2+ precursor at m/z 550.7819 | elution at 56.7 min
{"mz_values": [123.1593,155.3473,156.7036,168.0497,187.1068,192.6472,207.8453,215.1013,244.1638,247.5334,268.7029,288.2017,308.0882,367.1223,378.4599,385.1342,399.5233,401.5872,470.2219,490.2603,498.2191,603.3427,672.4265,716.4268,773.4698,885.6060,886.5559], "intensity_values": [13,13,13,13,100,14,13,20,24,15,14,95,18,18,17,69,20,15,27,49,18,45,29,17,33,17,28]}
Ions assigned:
288.2017,y2+
385.1342,b4+
490.2603,y4+
603.3427,y5+
470.2219,a5+
498.2191,b5+
367.1223,b4-H2O+
716.4268,y6+
Sequences that fit:
  [-17.0265]-QGTDLLSDIR (0.90)
Explained intensity: 44%
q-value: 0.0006
Source protein: Succinate dehydrogenase flavoprotein subunit (sdhA, I7FYK4)
Precursor neutral mass: 1099.549 Da

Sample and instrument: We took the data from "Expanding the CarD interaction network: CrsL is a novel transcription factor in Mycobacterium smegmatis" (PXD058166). Species of origin: Mycolicibacterium smegmatis. The sample: material: cells; genotype: wild type (untagged); time: stationary phase (24 h); medium: Middlebrook 7H9 with 0.2% glycerol and 0.05% Tween 80; extract: anti-FLAG immunoprecipitation eluate. The digestion used trypsin. Fragmentation: HCD; instrument: Orbitrap Fusion Lumos.